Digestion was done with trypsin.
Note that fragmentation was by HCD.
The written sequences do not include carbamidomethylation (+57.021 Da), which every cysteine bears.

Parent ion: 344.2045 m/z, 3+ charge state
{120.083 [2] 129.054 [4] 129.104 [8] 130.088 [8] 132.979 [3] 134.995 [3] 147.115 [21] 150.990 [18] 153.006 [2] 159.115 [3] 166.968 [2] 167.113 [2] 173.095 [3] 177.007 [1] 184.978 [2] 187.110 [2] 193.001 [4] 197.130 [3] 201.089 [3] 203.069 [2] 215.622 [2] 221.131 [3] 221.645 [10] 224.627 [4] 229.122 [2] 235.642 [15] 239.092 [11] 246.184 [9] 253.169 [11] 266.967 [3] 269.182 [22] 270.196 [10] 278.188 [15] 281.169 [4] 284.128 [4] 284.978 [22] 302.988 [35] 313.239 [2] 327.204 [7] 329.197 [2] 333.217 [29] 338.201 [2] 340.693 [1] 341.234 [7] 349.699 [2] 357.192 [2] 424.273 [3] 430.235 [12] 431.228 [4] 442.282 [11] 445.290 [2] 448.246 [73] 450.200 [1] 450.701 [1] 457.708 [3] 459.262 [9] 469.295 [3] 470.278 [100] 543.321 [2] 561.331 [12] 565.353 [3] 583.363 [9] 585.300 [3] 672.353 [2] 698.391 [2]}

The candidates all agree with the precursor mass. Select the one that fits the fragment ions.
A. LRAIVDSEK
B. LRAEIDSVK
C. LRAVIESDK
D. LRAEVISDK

Chosen: B (LRAEIDSVK). The b and y ions that match come to 4 for A, 16 for B, 4 for C and 8 for D.

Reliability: confident, 99%
Matched peaks:
y1-H2O: 129.104
y1-NH3: 130.088
y1: 147.115
int. SV-CO: 159.115
y3^2+: 167.113
int. AE-CO: 173.095
int. SV: 187.110
int. AE: 201.089
int. DS: 203.069
y4-H2O^2+: 215.622
y4^2+: 224.627
int. ID: 229.122
b4^2+: 235.642
y2: 246.184
b2-NH3: 253.169
b2: 270.196
y5^2+: 281.169
a3: 313.239
y3: 333.217
p-H2O^3+: 338.201
b6-H2O^2+: 340.693
b3: 341.234
b6^2+: 349.699
int. RAE: 357.192
y4-H2O: 430.235
a4: 442.282
y4: 448.246
y8^2+: 459.262
b4: 470.278
y5-H2O: 543.321
y5: 561.331
b5-H2O: 565.353
b5: 583.363
b6: 698.391